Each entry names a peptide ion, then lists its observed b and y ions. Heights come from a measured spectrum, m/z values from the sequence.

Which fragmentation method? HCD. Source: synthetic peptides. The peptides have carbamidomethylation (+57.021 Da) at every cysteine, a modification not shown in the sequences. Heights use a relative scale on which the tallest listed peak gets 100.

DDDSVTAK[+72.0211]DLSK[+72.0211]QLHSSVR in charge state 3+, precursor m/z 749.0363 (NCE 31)
mz:175.119 int:57 y1
mz:231.061 int:58 b2
mz:274.187 int:5 y2
mz:293.159 int:6 y5++
mz:346.088 int:49 b3
mz:361.219 int:13 y3
mz:433.120 int:33 b4
mz:513.788 int:2 y8++
mz:532.189 int:2 b5
mz:557.304 int:16 y9++
mz:585.310 int:68 y5
mz:613.846 int:29 y10++
mz:633.236 int:4 b6
mz:671.360 int:40 y11++
mz:698.394 int:42 y6
mz:704.273 int:4 b7
mz:771.418 int:50 y12++
mz:806.936 int:29 y13++
mz:826.453 int:36 y7
mz:857.460 int:100 y14++
mz:906.994 int:22 y15++
mz:1026.569 int:7 y8
mz:1113.601 int:44 y9
mz:1226.685 int:6 y10
mz:1341.712 int:9 y11
mz:1541.828 int:3 y12
mz:1812.981 int:1 y15

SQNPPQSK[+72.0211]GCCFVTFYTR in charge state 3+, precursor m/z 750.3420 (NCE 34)
mz:175.119 int:36 y1
mz:216.098 int:69 b2
mz:276.167 int:12 y2
mz:330.141 int:21 b3
mz:427.194 int:7 b4
mz:439.230 int:24 y3
mz:524.246 int:5 b5
mz:586.298 int:36 y4
mz:652.305 int:14 b6
mz:687.346 int:100 y5
mz:739.337 int:7 b7
mz:786.414 int:61 y6
mz:799.361 int:3 y12++
mz:933.483 int:42 y7
mz:939.453 int:10 b8
mz:960.443 int:4 y15++
mz:996.474 int:4 b9
mz:1017.464 int:29 y16++
mz:1081.493 int:16 y17++

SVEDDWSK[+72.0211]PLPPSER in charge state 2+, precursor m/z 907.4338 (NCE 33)
mz:175.119 int:28 y1
mz:187.108 int:10 b2
mz:488.246 int:8 y4
mz:546.204 int:5 b5
mz:585.299 int:71 y5
mz:795.436 int:100 y7
mz:995.552 int:12 y8
mz:1082.584 int:29 y9
mz:1268.663 int:7 y10
mz:1498.717 int:5 y12

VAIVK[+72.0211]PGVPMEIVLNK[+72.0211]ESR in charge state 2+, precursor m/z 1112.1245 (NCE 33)
mz:171.113 int:8 b2
mz:175.119 int:2 y1
mz:262.151 int:4 y2
mz:284.197 int:30 b3
mz:383.265 int:11 b4
mz:391.194 int:1 y3
mz:583.381 int:7 b5
mz:591.310 int:2 y4
mz:680.434 int:1 b6
mz:694.366 int:3 y11++
mz:705.353 int:4 y5
mz:737.456 int:2 b7
mz:772.411 int:7 y13++
mz:818.437 int:6 y6
mz:820.937 int:4 y14++
mz:836.524 int:2 b8
mz:917.505 int:6 y7
mz:920.995 int:2 y15++
mz:1030.589 int:6 y8
mz:1159.632 int:4 y9
mz:1290.672 int:2 y10
mz:1387.725 int:68 y11
mz:1486.793 int:3 y12
mz:1543.815 int:6 y13
mz:1640.868 int:100 y14
mz:1840.984 int:6 y15
mz:1940.052 int:1 y16

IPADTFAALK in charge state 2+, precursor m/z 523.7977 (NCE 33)
mz:147.113 int:100 y1
mz:211.144 int:97 b2
mz:260.197 int:29 y2
mz:402.271 int:2 y4
mz:467.256 int:25 y9++
mz:498.256 int:6 b5
mz:549.340 int:4 y5
mz:650.387 int:4 y6
mz:765.414 int:20 y7
mz:836.451 int:13 y8
mz:933.504 int:6 y9

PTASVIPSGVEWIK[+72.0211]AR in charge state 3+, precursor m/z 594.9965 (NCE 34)
mz:175.119 int:24 y1
mz:199.108 int:8 b2
mz:246.156 int:21 y2
mz:270.145 int:13 b3
mz:280.182 int:6 y4++
mz:357.177 int:15 b4
mz:373.221 int:3 y5++
mz:446.272 int:74 y3
mz:456.245 int:44 b5
mz:559.356 int:77 y4
mz:569.329 int:44 b6
mz:607.830 int:8 y10++
mz:666.382 int:2 b7
mz:745.436 int:100 y5
mz:810.436 int:23 b9
mz:874.478 int:78 y6
mz:909.504 int:3 b10
mz:973.547 int:8 y7
mz:1030.568 int:15 y8
mz:1038.547 int:8 b11
mz:1117.600 int:25 y9
mz:1214.653 int:12 y10

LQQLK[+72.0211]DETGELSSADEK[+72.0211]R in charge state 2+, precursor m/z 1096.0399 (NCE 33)
mz:175.119 int:24 y1
mz:242.150 int:73 b2
mz:370.208 int:94 b3
mz:375.235 int:34 y2
mz:483.293 int:18 b4
mz:504.278 int:44 y3
mz:619.305 int:14 y4
mz:690.342 int:17 y5
mz:777.374 int:38 y6
mz:864.406 int:69 y7
mz:977.490 int:60 y8
mz:1106.532 int:18 y9
mz:1163.554 int:77 y10
mz:1264.602 int:67 y11
mz:1393.644 int:54 y12
mz:1508.671 int:100 y13
mz:1708.787 int:60 y14
mz:1821.871 int:16 y15
mz:1949.930 int:10 y16

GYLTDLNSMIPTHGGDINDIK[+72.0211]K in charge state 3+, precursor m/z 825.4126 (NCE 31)
mz:147.113 int:52 y1
mz:221.092 int:100 b2
mz:334.176 int:34 b3
mz:347.229 int:32 y2
mz:435.224 int:11 b4
mz:460.313 int:16 y3
mz:575.340 int:6 y4
mz:584.801 int:25 y10++
mz:635.325 int:16 y11++
mz:663.335 int:9 b6
mz:683.852 int:45 y12++
mz:722.350 int:1 b13++
mz:779.372 int:3 b15++
mz:805.914 int:7 y14++
mz:849.430 int:14 y15++
mz:906.451 int:13 y16++
mz:962.993 int:1 y17++
mz:974.515 int:3 y8
mz:1031.537 int:30 y9
mz:1071.031 int:13 y19++
mz:1168.596 int:54 y10
mz:1209.104 int:4 y21++
mz:1269.643 int:9 y11
mz:1366.696 int:58 y12
mz:1479.780 int:4 y13
mz:1697.853 int:1 y15